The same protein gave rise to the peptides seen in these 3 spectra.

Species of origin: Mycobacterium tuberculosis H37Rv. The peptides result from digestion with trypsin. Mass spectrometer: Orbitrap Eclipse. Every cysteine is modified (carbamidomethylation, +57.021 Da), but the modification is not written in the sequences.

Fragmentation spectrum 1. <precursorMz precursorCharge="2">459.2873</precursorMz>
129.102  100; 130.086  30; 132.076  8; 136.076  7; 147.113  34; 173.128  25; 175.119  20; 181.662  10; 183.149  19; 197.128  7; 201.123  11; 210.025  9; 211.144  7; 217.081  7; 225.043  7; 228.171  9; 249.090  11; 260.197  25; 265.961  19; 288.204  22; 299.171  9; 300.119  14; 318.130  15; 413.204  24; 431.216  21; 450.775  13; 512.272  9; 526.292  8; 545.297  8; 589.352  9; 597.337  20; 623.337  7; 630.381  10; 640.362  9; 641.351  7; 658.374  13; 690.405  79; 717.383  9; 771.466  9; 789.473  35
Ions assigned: y1 147.113 | y2 260.197 | y5 589.352 | y6 690.405 | y7 789.473 | b2 228.171 | b5 545.297 | b6 658.374 | b7 771.466 | y1-H2O 129.102 | y1-NH3 130.086 | b2-NH3 211.144 | b6-H2O 640.362 | b6-NH3 641.351 | a6 630.381 | p-NH3 2+ 450.775 | int VT-CO 173.128 | int VT 201.123 | int ES 217.081 | int TES-H2O 300.119 | int TES 318.130 | int TESL 431.216
Candidate sequences:
* KVTESLIK, high, 99%

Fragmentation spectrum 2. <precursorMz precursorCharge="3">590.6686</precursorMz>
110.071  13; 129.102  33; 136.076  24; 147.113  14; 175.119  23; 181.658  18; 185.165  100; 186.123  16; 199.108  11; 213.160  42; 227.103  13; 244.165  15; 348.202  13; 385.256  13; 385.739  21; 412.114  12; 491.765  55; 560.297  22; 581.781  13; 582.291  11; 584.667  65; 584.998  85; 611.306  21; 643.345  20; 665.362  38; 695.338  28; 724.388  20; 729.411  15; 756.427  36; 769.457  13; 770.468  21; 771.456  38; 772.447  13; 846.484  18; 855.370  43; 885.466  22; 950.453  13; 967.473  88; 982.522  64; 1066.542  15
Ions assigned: y1 175.119 | y3 385.256 | y5 643.345 | y6 756.427 | y7 885.466 | y8 982.522 | y8 2+ 491.765 | y9 2+ 560.297 | y11 2+ 665.362 | y12 2+ 729.411 | b7-H2O 770.468 | b7-NH3 771.456 | b7-H2O 2+ 385.739 | p-H2O 3+ 584.667 | p-NH3 3+ 584.998 | int PE-CO 199.108 | int PE 227.103 | int PIH 348.202 | immonium H 110.071
Candidate sequences:
* QAIKPIHPELEEPLR, high, 99%

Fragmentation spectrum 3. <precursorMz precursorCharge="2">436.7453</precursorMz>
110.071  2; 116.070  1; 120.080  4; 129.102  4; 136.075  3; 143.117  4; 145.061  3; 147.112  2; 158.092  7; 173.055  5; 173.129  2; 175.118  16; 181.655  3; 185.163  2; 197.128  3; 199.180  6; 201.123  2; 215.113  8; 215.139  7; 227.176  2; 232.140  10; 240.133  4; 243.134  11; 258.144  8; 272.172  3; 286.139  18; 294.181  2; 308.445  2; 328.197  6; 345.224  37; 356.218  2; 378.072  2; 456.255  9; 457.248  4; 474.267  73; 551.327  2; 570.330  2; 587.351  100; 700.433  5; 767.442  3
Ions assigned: y1 175.118 | y2 232.140 | y3 345.224 | y4 474.267 | y5 587.351 | y5 2+ 294.181 | y6 700.433 | b2 173.055 | b3 286.139 | y1-NH3 158.092 | y2-NH3 215.113 | y3-NH3 328.197 | y4-H2O 456.255 | y5-NH3 570.330 | a2 145.061 | a3 258.144 | int LL-CO 199.180 | int LE-CO 215.139 | int LL 227.176 | int LE 243.134 | int LLE 356.218
Candidate sequences:
* DGLLEIGR, high, 99%

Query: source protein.
DNA polymerase III subunit alpha (dnaE1, P9WNT7).

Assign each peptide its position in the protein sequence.
DGLLEIGR (208-215), QAIKPIHPELEEPLR (687-701), KVTESLIK (903-910).

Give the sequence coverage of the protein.
3% coverage, from 31 of 1184 residues.